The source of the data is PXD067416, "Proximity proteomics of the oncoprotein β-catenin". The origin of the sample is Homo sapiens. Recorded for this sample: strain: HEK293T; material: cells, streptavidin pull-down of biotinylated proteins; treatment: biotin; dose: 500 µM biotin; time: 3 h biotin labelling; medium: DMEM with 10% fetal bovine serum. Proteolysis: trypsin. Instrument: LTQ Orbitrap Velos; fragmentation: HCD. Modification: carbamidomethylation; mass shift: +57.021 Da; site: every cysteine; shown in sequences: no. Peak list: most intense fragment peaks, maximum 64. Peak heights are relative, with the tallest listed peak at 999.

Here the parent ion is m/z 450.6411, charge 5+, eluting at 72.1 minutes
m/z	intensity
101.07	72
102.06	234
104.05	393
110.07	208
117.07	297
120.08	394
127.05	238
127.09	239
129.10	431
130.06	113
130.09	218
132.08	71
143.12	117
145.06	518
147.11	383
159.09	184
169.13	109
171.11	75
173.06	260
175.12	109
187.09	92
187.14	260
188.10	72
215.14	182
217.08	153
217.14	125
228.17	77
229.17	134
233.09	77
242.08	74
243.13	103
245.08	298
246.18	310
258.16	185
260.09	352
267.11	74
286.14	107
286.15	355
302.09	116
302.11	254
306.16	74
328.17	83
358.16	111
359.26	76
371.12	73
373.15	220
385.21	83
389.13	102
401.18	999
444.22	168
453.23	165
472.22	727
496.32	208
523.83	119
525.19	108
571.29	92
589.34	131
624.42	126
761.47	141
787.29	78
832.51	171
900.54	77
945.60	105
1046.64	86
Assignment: VWDAVSGDELMTLAHKHIVK - 0.99
Modified residues: none | Calculated monoisotopic mass: 2248.1674 Da | Mass error: +0.8 ppm | Cleavages seen: 14 of 19 | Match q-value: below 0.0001 | Protein: Serine-threonine kinase receptor-associated protein (STRAP, Q9Y3F4) | Location: 85-104 | Neutral mass: 2248.169 Da | Order not shown by the fragments: V1-W2, S6-L10
Assigned peaks: immonium E 102.06; immonium M 104.05; immonium H 110.07; int(SG-CO) 117.07; int(SG-H2O) 127.05; y(1)-H2O 129.10; y(1)-NH3 130.09; int(AV-CO) 143.12; int(SG) 145.06; y(1) 147.11; immonium W 159.09; int(AV) 171.11; int(GD) 173.06; int(TL-CO) 187.14; int(TL) 215.14; int(DE-CO) 217.08; y(2)-H2O 228.17; int(MT) 233.09; int(SGD-H2O) 242.08; int(EL) 243.13; int(DE) 245.08; y(2) 246.18; a(2) 258.16; int(SGD) 260.09; int(DAV) 286.14; b(2) 286.15; int(GDE) 302.09; int(WD) 302.11; int(DEL) 358.16; y(3) 359.26; int(WDA) 373.15; int(SGDE) 389.13; b(3) 401.18; a(4) 444.22; b(4) 472.22; y(4) 496.32; y(9)++ 523.83; b(5) 571.29; y(10)++ 589.34; y(5) 624.42; y(6) 761.47; y(7) 832.51; y(8) 945.60; y(9) 1046.64